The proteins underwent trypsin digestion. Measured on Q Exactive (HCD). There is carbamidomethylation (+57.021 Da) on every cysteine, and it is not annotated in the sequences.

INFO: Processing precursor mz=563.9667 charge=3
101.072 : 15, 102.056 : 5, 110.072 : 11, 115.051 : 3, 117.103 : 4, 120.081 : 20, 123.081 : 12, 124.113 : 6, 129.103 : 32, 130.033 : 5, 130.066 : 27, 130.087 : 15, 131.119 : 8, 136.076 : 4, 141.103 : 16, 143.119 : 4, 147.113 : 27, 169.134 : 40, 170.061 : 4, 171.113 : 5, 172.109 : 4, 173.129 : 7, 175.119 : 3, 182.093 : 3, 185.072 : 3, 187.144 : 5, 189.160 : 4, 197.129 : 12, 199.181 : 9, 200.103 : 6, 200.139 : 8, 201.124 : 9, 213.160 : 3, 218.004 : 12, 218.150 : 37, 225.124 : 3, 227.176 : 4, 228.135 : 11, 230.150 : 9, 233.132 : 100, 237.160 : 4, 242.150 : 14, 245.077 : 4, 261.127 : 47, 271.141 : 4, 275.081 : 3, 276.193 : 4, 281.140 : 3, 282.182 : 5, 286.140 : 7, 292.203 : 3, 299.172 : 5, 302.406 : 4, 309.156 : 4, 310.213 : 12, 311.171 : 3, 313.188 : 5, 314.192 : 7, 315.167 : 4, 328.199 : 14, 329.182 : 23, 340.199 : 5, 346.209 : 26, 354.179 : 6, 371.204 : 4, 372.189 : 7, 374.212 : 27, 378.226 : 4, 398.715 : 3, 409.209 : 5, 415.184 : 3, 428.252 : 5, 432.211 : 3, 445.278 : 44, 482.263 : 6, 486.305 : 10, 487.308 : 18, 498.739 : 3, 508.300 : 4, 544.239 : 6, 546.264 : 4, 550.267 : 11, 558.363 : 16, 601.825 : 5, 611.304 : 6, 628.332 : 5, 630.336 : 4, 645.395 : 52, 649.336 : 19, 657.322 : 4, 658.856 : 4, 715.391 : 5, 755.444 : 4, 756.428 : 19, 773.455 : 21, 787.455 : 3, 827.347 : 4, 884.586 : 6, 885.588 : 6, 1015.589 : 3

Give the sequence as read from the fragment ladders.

The neutral mass is 1688.878 Da for the 3+ precursor at m/z 563.9667.

The y ladder begins at 19.018 (water plus a proton) and is read from the C-terminus:
y1 147.113: +128.095 = K
y2 218.150: +71.037 = A
y3 346.209: +128.059 = Q
y4 445.278: +99.069 = V
y5 558.363: +113.085 = L/I
y6 645.395: +87.032 = S
y7 773.455: +128.060 = Q
y? 1015.589: +242.134 = a gap that may be E + L/I, or K + N (this step gives no order)
MH+ - last y ion: 674.30 = a gap, not read here

b ions, from the N-terminus, starting at a proton (1.007):
b2 261.127: +260.120 = a gap that may be L/I + M(+15.99), or P + Y (this step gives no order)
b3 374.212: +113.085 = L/I
b5 546.264: +172.052 = a gap that may be D + G (this step gives no order)

From b 546.264, y 1015.589 and the neutral mass: 129.04 = E

The steps fix <gap 260.120>L<gap 172.052>E<gap 242.134>QSLVQAK, where a mass stands for residues that they leave open. Leu and Ile weigh the same, so both are written L.

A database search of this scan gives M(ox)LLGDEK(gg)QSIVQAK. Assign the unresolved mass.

260.120 = M(ox)L (calculated 260.119)
172.052 = GD (calculated 172.048)
242.134 = K(gg) (calculated 242.138)
Whole peptide: calculated 1688.877 Da, measured 1688.878.

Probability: 0.99
Ion assignments: 101.072 -> immonium Q, 102.056 -> immonium E, 129.103 -> y1-H2O, 130.087 -> y1-NH3, 143.119 -> internal LG-CO, 147.113 -> y1, 171.113 -> internal LG, 172.109 -> internal QA-CO, 197.129 -> b2-CH4SO, 199.181 -> internal LL-CO, 200.103 -> internal QA, 200.139 -> y2-H2O, 201.124 -> y2-NH3, 213.160 -> internal IV, 218.150 -> y2, 227.176 -> internal LL, 228.135 -> internal VQ, 233.132 -> a2, 245.077 -> internal DE, 261.127 -> b2, 286.140 -> internal LGD, 299.172 -> internal VQA, 310.213 -> b3-CH4SO, 328.199 -> y3-H2O, 329.182 -> y3-NH3, 346.209 -> y3, 354.179 -> internal EK(gg)-H2O, 371.204 -> internal K(gg)Q, 372.189 -> internal EK(gg), 374.212 -> b3, 378.226 -> y7-H2O 2+, 415.184 -> internal LGDE, 428.252 -> y4-NH3, 445.278 -> y4, 482.263 -> b5-CH4SO, 508.300 -> y8 2+, 544.239 -> internal GDEK(gg), 546.264 -> b5, 558.363 -> y5, 611.304 -> b6-CH4SO, 630.336 -> y10 2+, 645.395 -> y6, 715.391 -> y12 2+, 755.444 -> y7-H2O, 756.428 -> y7-NH3, 773.455 -> y7, 1015.589 -> y8